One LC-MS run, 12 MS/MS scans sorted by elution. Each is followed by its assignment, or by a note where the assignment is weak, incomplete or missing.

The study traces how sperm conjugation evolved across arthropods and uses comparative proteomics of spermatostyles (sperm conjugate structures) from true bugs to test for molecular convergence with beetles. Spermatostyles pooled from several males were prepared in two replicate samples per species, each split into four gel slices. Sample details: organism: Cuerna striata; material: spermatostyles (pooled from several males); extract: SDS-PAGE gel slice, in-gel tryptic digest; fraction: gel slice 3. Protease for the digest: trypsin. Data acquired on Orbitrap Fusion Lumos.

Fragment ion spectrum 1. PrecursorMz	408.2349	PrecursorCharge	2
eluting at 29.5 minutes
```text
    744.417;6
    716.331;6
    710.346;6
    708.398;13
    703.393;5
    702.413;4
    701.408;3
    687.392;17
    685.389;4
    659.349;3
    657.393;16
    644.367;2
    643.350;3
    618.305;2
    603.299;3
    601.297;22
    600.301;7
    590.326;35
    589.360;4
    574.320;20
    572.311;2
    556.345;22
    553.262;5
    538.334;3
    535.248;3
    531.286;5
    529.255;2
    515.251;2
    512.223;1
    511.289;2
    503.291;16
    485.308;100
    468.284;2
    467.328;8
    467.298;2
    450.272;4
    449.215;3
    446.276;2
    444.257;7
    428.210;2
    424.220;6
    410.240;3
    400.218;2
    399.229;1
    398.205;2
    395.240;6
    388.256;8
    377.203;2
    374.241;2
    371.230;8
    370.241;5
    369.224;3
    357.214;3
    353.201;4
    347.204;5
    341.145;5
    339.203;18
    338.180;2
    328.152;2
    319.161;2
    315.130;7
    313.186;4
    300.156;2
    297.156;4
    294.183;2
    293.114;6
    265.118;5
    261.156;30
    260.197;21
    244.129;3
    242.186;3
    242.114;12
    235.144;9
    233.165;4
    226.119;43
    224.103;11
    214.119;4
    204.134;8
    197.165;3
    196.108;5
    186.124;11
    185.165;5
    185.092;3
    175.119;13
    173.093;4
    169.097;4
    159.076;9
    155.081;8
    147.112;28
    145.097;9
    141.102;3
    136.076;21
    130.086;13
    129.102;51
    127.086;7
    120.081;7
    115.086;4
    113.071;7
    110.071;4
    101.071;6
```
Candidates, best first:
1. ASTAPQLK | 0.99
PTMs: none
Bond coverage: 7 of 7
Assigned peaks: [(101.071, "Q immonium"), (129.102, "y1-H2O"), (130.086, "y1-NH3"), (147.112, "y1"), (159.076, "b2"), (242.114, "b3-H2O"), (242.186, "y2-H2O"), (260.197, "y2"), (297.156, "internal-APQ"), (339.203, "internal-PQL"), (371.230, "y3-NH3"), (388.256, "y3"), (398.205, "internal-TAPQ"), (399.229, "p-H2O^2"), (400.218, "a5"), (410.240, "internal-APQL"), (428.210, "b5"), (467.298, "y4-H2O"), (468.284, "y4-NH3"), (485.308, "y4"), (556.345, "y5"), (657.393, "y6"), (744.417, "y7")]

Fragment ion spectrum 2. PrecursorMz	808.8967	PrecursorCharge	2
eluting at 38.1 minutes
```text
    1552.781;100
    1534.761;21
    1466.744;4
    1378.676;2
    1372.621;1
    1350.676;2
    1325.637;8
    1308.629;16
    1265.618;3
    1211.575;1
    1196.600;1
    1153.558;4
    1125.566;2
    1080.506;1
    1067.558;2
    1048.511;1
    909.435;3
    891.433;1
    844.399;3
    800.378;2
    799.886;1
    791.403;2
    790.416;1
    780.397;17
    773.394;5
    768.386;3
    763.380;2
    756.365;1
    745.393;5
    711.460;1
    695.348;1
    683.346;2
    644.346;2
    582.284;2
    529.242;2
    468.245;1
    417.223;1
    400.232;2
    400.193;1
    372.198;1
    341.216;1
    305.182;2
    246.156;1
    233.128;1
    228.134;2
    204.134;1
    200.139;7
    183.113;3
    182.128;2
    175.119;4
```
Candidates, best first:
1. QVPYREPPGEAM(ox)AR | 0.85
PTMs: oxidation on M12
Bond coverage: 6 of 13
Assigned peaks: [(175.119, "y1"), (200.139, "a2"), (228.134, "b2"), (246.156, "y2"), (400.232, "y4-CH4SO"), (644.346, "b5"), (683.346, "y7-CH4SO"), (745.393, "a6"), (756.365, "b6-NH3"), (773.394, "b6"), (780.397, "y8-CH4SO"), (799.886, "p-H2O^2"), (800.378, "p-NH3^2"), (844.399, "y8"), (909.435, "y9-CH4SO"), (1125.566, "a10"), (1153.558, "b10"), (1372.621, "y12-NH3"), (1378.676, "b13-CH4SO")]

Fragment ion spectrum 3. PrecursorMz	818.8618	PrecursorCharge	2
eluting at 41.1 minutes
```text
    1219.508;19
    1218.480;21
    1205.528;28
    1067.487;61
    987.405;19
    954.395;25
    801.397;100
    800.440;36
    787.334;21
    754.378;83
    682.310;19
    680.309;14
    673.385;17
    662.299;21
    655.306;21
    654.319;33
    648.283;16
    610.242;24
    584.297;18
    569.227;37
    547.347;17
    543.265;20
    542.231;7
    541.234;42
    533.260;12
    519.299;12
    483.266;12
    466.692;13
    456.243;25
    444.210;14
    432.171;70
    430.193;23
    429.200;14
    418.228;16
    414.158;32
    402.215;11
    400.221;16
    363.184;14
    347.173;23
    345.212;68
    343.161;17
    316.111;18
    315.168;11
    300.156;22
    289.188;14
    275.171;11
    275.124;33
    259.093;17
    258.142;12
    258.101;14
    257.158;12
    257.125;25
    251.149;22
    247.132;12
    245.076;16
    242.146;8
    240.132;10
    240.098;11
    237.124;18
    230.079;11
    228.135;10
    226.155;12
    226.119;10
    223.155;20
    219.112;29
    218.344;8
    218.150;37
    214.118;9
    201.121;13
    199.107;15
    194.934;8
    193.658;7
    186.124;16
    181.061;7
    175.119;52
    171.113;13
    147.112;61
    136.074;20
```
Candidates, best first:
1. YMHHLYEEDEAAK with an M+1 precursor | 0.99
PTMs: none
Bond coverage: 9 of 12
Assigned peaks: [(136.074, "Y immonium"), (147.112, "y1"), (201.121, "y2-NH3"), (218.150, "y2"), (289.188, "y3"), (316.111, "internal-DEA"), (400.221, "y4-H2O"), (414.158, "b3-H2O"), (418.228, "y4"), (432.171, "b3"), (533.260, "y5"), (541.234, "a4"), (569.227, "b4"), (654.319, "a5"), (662.299, "y6"), (682.310, "b5"), (954.395, "y8"), (1067.487, "y9"), (1218.480, "b9")]

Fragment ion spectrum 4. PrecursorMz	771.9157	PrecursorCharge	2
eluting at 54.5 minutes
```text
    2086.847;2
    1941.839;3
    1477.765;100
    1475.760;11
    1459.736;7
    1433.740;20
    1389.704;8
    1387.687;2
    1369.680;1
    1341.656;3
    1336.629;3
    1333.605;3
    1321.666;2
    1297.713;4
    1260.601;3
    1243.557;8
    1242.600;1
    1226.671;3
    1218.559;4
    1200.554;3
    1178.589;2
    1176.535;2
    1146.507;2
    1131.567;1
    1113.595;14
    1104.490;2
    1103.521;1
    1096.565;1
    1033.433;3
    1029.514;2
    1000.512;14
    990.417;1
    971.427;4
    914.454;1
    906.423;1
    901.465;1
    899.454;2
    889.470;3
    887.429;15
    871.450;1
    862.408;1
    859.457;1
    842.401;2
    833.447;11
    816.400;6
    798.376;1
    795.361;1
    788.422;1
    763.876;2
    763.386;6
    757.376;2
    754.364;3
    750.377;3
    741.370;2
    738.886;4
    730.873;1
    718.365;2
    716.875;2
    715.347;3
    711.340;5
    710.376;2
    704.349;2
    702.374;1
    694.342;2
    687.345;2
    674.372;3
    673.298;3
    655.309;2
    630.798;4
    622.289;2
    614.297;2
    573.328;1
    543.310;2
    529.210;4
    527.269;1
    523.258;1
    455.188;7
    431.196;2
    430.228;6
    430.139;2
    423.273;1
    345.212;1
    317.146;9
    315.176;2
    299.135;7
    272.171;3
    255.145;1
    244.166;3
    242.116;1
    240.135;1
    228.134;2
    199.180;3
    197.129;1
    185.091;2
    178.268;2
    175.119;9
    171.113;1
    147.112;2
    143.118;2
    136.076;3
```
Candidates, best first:
1. (cam)-STAILLATTSGHSAR | 0.75
Assigned peaks: [(175.119, "y1"), (299.135, "b3-H2O"), (315.176, "y3-H2O"), (317.146, "b3"), (430.228, "b4"), (527.269, "y5"), (543.310, "b5"), (614.297, "y6"), (715.347, "y7"), (798.376, "y8-H2O"), (816.400, "y8"), (887.429, "y9"), (1000.512, "y10"), (1096.565, "y11-NH3"), (1113.595, "y11"), (1226.671, "y12"), (1297.713, "y13")]

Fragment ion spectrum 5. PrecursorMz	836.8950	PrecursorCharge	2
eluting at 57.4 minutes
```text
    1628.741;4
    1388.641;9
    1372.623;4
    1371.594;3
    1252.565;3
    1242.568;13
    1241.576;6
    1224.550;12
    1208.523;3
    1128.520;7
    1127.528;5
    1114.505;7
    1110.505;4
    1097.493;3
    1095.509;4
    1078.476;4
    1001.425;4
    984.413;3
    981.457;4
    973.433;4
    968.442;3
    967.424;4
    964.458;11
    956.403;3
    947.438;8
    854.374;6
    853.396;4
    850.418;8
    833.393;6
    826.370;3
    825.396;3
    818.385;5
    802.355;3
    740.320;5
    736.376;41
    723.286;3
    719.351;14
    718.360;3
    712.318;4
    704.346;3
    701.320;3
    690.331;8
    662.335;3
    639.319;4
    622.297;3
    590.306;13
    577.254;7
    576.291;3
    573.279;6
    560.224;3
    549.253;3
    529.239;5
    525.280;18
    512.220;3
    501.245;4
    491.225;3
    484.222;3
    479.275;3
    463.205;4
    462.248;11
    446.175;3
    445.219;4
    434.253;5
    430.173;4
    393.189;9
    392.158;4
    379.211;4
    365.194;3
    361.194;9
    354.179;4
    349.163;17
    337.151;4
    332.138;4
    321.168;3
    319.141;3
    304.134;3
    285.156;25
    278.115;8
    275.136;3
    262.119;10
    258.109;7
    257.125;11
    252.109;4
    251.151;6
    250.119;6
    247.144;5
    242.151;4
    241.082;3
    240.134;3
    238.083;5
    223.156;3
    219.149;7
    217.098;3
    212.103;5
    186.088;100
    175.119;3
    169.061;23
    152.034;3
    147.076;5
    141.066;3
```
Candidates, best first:
1. GQVFNYNNPNHLQQ | 0.99
PTMs: none
Bond coverage: 11 of 13
Assigned peaks: [(147.076, "y1"), (169.061, "b2-NH3"), (186.088, "b2"), (212.103, "internal-NP"), (219.149, "internal-VF-CO"), (223.156, "internal-HL-CO"), (242.151, "internal-LQ"), (247.144, "internal-VF"), (250.119, "internal-NY-CO"), (251.151, "internal-HL"), (252.109, "internal-NH"), (257.125, "y2-H2O"), (258.109, "y2-NH3"), (262.119, "internal-FN"), (275.136, "y2"), (278.115, "internal-NY"), (285.156, "b3"), (349.163, "internal-PNH"), (365.194, "internal-NHL"), (379.211, "internal-HLQ"), (392.158, "internal-NYN"), (462.248, "internal-PNHL"), (463.205, "internal-NPNH"), (525.280, "y4"), (529.239, "b5-NH3"), (590.306, "internal-PNHLQ"), (622.297, "y5-NH3"), (639.319, "y5"), (719.351, "y6-NH3"), (736.376, "y6"), (833.393, "y7-NH3"), (850.418, "y7"), (947.438, "y8-NH3"), (964.458, "y8"), (1110.505, "y9-NH3"), (1127.528, "y9"), (1224.550, "y10-NH3"), (1241.576, "y10"), (1388.641, "y11")]

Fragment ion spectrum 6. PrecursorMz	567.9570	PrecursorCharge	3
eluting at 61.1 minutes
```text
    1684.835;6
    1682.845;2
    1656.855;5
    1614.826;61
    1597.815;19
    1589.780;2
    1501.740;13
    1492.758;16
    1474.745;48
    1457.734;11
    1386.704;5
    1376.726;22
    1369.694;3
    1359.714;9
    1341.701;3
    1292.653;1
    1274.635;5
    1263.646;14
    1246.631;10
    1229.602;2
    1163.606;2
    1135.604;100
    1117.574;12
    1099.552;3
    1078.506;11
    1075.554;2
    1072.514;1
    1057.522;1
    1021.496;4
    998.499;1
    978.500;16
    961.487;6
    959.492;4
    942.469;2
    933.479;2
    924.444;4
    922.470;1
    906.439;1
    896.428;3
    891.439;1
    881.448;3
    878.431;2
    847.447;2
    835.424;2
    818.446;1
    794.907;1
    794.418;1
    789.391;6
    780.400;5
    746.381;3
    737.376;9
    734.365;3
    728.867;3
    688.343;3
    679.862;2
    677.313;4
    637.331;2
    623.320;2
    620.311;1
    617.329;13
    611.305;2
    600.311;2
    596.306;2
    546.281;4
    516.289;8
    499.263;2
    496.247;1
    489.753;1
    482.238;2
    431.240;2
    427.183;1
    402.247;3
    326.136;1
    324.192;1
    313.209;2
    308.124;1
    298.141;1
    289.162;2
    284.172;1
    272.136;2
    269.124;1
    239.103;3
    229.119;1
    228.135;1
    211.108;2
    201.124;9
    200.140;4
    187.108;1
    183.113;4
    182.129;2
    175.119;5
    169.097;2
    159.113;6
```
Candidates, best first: unknown

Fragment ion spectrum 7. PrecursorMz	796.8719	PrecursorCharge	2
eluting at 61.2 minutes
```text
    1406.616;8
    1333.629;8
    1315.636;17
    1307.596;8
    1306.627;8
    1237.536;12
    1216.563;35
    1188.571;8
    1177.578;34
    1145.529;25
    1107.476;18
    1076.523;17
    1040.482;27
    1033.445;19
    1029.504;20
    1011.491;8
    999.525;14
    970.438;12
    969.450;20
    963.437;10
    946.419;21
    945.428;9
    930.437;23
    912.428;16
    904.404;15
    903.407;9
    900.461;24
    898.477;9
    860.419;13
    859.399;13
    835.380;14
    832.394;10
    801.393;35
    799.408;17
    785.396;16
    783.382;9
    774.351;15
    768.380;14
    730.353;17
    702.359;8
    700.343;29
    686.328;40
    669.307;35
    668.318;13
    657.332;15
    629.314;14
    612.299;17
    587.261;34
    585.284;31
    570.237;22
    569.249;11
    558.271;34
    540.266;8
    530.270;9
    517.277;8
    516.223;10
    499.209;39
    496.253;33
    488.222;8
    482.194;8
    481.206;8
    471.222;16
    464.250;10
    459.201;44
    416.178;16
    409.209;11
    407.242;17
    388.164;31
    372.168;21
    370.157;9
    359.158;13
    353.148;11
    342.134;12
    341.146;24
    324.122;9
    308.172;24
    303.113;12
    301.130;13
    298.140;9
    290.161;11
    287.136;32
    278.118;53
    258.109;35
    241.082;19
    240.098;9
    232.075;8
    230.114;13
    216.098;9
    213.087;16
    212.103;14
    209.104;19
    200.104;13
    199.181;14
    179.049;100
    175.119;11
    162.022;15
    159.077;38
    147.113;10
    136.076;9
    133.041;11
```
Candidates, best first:
1. SAQETIQSYHAVVC(cam) | 0.99
PTMs: carbamidomethylation on C14
Bond coverage: 11 of 13
Assigned peaks: [(136.076, "Y immonium"), (159.077, "b2"), (179.049, "y1"), (278.118, "y2"), (287.136, "b3"), (308.172, "internal-HAV"), (341.146, "internal-QET-H2O"), (359.158, "internal-QET"), (372.168, "internal-YHA"), (388.164, "internal-SYH"), (407.242, "internal-HAVV"), (416.178, "b4"), (459.201, "internal-SYHA"), (516.223, "internal-QSYH"), (585.284, "y5"), (612.299, "b6-H2O"), (835.380, "y7"), (945.428, "y8-H2O"), (946.419, "y8-NH3"), (963.437, "y8"), (1076.523, "y9"), (1145.529, "b10"), (1177.578, "y10"), (1188.571, "a11"), (1216.563, "b11"), (1306.627, "y11"), (1315.636, "b12")]

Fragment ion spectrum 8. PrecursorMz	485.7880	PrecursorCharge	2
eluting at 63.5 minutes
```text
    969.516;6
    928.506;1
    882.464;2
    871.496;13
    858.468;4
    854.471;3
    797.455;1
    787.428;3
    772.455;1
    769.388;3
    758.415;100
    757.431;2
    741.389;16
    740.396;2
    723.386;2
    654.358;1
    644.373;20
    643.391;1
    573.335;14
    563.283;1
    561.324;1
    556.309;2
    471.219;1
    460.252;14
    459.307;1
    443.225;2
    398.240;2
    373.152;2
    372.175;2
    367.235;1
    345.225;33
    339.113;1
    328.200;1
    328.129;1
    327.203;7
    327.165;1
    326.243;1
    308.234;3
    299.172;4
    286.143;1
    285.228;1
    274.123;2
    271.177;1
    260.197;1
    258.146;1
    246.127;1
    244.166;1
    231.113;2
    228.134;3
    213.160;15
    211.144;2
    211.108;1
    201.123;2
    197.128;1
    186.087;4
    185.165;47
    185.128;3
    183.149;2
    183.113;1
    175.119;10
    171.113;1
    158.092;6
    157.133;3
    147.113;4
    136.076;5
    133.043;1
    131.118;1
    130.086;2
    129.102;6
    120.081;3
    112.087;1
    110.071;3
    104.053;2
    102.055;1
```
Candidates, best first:
1. VINALN(deam)GLR | 0.99
PTMs: deamidation on N6
Bond coverage: 7 of 8
Assigned peaks: [(112.087, "R-NH3 immonium"), (157.133, "internal-AL-CO"), (158.092, "y1-NH3"), (171.113, "internal-GL"), (175.119, "y1"), (185.128, "internal-AL"), (185.165, "a2"), (186.087, "internal-NA"), (213.160, "b2"), (228.134, "internal-IN"), (271.177, "y2-NH3"), (299.172, "internal-INA"), (327.203, "b3"), (328.200, "y3-NH3"), (345.225, "y3"), (398.240, "b4"), (443.225, "y4-NH3"), (460.252, "y4"), (556.309, "y5-NH3"), (573.335, "y5"), (644.373, "y6"), (741.389, "y7-NH3"), (758.415, "y7"), (854.471, "y8-NH3"), (871.496, "y8")]

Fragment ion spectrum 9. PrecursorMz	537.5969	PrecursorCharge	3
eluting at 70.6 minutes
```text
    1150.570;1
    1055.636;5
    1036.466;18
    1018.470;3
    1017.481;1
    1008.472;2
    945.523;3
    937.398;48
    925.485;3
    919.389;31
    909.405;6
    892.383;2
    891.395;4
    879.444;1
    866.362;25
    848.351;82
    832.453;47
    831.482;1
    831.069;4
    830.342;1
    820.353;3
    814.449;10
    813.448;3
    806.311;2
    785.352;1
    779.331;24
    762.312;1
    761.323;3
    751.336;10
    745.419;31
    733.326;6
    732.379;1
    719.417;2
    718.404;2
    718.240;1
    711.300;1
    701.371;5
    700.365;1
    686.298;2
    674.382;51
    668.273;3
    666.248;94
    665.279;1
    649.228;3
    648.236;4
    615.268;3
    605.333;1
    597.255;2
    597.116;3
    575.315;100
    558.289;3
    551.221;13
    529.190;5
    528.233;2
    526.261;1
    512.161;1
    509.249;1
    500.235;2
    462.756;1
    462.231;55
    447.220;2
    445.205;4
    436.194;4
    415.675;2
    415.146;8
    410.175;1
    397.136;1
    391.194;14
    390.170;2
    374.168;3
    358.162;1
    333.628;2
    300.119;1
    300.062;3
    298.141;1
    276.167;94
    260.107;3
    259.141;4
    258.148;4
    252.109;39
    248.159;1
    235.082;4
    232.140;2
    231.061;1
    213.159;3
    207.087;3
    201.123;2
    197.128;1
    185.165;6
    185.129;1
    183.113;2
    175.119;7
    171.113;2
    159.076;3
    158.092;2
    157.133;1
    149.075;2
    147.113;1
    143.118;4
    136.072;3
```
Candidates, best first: not identified

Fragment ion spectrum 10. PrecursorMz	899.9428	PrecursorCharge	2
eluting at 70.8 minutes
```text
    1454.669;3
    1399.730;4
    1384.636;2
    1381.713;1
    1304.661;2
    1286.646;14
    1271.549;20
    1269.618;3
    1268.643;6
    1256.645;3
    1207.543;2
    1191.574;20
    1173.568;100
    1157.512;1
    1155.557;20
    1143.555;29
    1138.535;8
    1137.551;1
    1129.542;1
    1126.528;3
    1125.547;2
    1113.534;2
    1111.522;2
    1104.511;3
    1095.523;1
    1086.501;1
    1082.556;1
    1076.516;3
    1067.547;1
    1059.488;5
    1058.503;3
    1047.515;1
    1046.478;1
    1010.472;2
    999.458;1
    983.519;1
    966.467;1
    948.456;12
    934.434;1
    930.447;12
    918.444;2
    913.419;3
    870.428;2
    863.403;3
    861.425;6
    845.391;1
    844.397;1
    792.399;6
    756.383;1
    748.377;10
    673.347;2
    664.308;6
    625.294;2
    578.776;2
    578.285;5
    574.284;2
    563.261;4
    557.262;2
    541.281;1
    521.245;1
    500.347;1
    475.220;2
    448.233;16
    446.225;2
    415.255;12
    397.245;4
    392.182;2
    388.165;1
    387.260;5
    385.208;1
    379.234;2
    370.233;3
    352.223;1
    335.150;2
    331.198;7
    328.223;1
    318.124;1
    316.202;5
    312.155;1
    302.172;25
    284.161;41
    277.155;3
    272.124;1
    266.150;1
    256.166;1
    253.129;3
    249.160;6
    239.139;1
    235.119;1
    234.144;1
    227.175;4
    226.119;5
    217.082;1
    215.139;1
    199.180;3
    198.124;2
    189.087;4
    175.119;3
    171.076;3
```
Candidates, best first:
1. STLLLPQSS(ph)KTDLC(cam)R | 0.85
2. STLLLPQS(ph)SKTDLC(cam)R | 0.10
PTMs: phosphorylation on S9 and carbamidomethylation on C14
Bond coverage: 10 of 14
Assigned peaks, taking the likeliest candidate: [(171.076, "b2-H2O"), (175.119, "y1"), (189.087, "b2"), (198.124, "internal-PQ-CO"), (199.180, "internal-LL-CO"), (215.139, "internal-TL"), (217.082, "internal-TD"), (226.119, "internal-PQ"), (227.175, "internal-LL"), (284.161, "b3-H2O"), (302.172, "b3"), (318.124, "y2-NH3"), (328.223, "internal-TLL"), (335.150, "y2"), (387.260, "a4"), (397.245, "b4-H2O"), (415.255, "b4"), (448.233, "y3"), (563.261, "y4"), (664.308, "y5"), (792.399, "y6"), (861.425, "y7-H3PO4"), (948.456, "y8-H3PO4"), (1076.516, "y9-H3PO4"), (1173.568, "y10-H3PO4"), (1271.549, "y10"), (1286.646, "y11-H3PO4"), (1384.636, "y11"), (1399.730, "y12-H3PO4")]

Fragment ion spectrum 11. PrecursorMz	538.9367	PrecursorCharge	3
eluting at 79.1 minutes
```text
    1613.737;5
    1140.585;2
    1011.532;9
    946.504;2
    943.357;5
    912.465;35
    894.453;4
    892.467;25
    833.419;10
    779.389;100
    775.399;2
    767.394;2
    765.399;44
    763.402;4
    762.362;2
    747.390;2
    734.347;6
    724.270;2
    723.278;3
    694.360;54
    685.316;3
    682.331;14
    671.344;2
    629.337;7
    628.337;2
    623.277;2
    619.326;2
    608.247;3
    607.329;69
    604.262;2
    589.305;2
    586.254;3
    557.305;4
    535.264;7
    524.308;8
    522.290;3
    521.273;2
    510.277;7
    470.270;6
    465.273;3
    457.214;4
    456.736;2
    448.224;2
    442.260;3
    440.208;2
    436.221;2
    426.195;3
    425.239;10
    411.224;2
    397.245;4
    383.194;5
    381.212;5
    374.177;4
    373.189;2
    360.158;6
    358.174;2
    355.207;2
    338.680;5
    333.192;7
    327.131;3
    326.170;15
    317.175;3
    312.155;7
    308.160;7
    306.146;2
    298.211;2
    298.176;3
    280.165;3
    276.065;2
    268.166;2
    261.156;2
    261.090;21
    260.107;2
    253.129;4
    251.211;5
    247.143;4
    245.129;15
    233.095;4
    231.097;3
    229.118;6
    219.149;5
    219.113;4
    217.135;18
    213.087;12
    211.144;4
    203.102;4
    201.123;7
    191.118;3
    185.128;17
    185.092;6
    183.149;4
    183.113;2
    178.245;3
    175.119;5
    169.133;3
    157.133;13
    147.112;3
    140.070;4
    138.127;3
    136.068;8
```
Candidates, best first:
1. ETIMEVFASPTRPH | 0.99
PTMs: none
Bond coverage: 9 of 13
Assigned peaks: [(203.102, "a2"), (213.087, "b2-H2O"), (231.097, "b2"), (253.129, "y2"), (306.146, "internal-FAS"), (326.170, "b3-H2O"), (338.680, "y6-H2O^2"), (355.207, "internal-PTR"), (360.158, "internal-MEV"), (448.224, "y8-NH3^2"), (456.736, "y8^2"), (457.214, "b4-H2O"), (510.277, "y4"), (586.254, "b5-H2O"), (604.262, "b5"), (607.329, "y5"), (685.316, "b6-H2O"), (694.360, "y6"), (747.390, "y7-H2O"), (765.399, "y7"), (894.453, "y8-H2O"), (912.465, "y8"), (1011.532, "y9"), (1140.585, "y10")]

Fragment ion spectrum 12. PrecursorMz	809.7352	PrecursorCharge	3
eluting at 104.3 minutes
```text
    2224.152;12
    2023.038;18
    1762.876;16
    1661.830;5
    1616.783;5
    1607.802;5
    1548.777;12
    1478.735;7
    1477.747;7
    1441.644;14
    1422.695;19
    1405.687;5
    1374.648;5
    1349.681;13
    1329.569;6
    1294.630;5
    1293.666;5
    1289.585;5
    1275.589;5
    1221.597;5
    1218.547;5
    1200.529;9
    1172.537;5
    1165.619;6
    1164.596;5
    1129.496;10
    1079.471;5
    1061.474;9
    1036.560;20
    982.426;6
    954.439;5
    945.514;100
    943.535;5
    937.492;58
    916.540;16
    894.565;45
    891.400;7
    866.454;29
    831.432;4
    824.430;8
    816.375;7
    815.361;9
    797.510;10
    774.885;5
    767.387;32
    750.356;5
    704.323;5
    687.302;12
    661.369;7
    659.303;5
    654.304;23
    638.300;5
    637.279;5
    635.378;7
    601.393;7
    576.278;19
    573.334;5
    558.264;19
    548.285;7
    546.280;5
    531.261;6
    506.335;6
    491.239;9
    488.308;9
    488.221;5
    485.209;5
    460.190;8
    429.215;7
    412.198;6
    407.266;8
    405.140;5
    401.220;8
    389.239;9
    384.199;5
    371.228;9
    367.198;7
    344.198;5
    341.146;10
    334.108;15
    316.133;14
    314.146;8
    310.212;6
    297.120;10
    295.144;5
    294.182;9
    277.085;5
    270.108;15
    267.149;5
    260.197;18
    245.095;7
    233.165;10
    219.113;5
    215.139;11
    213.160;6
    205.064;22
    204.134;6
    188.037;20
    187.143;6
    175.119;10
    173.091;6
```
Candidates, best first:
1. GM(ox)EAFLTIAQGSC(cam)EPPVLVELK with a sodium ion in place of a proton (+21.982 Da); the site is not settled | 0.90
Assigned peaks: [(205.064, "b2"), (260.197, "y2"), (270.108, "b3-CH4SO"), (294.182, "internal-PPV"), (310.212, "internal-PVL"), (334.108, "b3"), (341.146, "b4-CH4SO"), (371.228, "y3-H2O"), (389.239, "y3"), (405.140, "b4"), (407.266, "internal-PPVL"), (488.308, "y4"), (506.335, "internal-PPVLV"), (601.393, "y5"), (635.378, "internal-PPVLVE"), (774.885, "y14^2"), (797.510, "y7"), (831.432, "y15^2"), (894.565, "y8"), (1349.681, "y12"), (1477.747, "y13"), (1548.777, "y14"), (1661.830, "y15"), (1762.876, "y16"), (2023.038, "y18")]
Probable co-eluting peptide: QGQYVPM(ox)AIEEQVAVIYC(cam)GVR [z=3] - y1 175.119, b3 314.146, y4 491.239, b5 576.278, y5 654.304, y6 767.387, y7 866.454, b8 891.400, y8 937.492, y9 1036.560, y11 1293.666, y12 1422.695